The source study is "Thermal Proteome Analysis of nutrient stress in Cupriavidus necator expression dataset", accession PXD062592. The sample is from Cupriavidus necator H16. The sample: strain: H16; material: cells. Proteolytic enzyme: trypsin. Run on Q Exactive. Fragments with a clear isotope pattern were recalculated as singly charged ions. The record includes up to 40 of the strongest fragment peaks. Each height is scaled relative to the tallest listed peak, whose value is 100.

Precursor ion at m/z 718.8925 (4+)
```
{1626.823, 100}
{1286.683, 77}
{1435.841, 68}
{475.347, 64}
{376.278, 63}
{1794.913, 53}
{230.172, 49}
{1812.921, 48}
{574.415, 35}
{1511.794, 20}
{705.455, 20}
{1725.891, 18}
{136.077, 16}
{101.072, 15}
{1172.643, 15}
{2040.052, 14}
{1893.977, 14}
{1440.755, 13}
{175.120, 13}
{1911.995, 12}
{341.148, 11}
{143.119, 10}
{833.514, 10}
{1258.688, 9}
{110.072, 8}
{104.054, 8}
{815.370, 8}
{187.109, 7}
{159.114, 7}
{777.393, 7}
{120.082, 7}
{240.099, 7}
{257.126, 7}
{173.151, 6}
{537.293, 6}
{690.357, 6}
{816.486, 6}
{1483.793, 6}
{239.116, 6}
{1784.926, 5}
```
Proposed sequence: (tmt)-SGYYDK(tmt)NPGADVSVQQMVVK(tmt) [very high, 99%]
Formula: C119[13C]12H209N28[15N]3O38S | Calculated mass: 2871.5409 Da | Precursor mass error: -0.0 ppm | Matched intensity: 83% | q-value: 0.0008 | Source protein: sn-glycerol-3-phosphate-binding periplasmic protein UgpB (ugpB, Q0K995) | Order not fixed by the main ion series: S1-Y3, Y4-K6, P8-G9
Interpreted peaks:
101.072,immonium Q
104.054,immonium M
136.077,immonium Y
159.114,internal VS-28
187.109,internal VS
230.172,tag ion
257.126,internal QQ
341.148,internal PGAD
376.278,y1
475.347,y2
537.293,b3
574.415,y3
705.455,y4
816.486,y5-17
833.514,y5
1172.643,b6
1258.688,a7
1286.683,b7
1440.755,b9
1483.793,a10
1511.794,b10
1626.823,b11
1725.891,b12
1784.926,a13
1794.913,b13-18
1812.921,b13
1893.977,b14-18
1911.995,b14
2040.052,b15